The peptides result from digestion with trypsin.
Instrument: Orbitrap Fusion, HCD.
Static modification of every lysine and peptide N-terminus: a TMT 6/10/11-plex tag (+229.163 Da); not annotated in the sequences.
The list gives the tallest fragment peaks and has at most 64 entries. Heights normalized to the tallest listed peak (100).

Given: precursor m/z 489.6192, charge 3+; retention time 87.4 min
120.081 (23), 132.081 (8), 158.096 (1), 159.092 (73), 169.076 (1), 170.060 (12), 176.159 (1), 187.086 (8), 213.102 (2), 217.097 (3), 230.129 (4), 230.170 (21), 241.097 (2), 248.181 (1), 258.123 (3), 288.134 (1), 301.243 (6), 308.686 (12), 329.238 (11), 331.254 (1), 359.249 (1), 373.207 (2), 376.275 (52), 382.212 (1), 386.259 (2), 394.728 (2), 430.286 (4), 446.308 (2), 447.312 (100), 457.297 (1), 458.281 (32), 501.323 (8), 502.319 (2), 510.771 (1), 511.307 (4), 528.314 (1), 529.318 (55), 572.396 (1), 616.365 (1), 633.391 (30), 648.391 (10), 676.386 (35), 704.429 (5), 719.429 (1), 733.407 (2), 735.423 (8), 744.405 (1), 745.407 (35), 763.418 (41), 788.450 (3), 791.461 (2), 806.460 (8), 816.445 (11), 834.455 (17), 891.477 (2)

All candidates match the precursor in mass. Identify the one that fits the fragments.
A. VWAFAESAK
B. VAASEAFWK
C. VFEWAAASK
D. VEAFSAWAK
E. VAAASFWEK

Which one? D, VEAFSAWAK.

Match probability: 99%
Fragment assignments:
y1	376.28
y2	447.31
y3	633.39
y4	704.43
y5	791.46
b1	329.24
b2	458.28
b3	529.32
b4	676.39
b5	763.42
b6	834.46
y1-17	359.25
y3-17	616.37
y3-17(2+)	308.69
b3-18	511.31
b5-18	745.41
b6-18	816.45
a1	301.24
a2	430.29
a3	501.32
a4	648.39
a5	735.42
a6	806.46
int(AW-28)	230.13
int(AW)	258.12
F immonium	120.08
W immonium	159.09
intact tag	230.17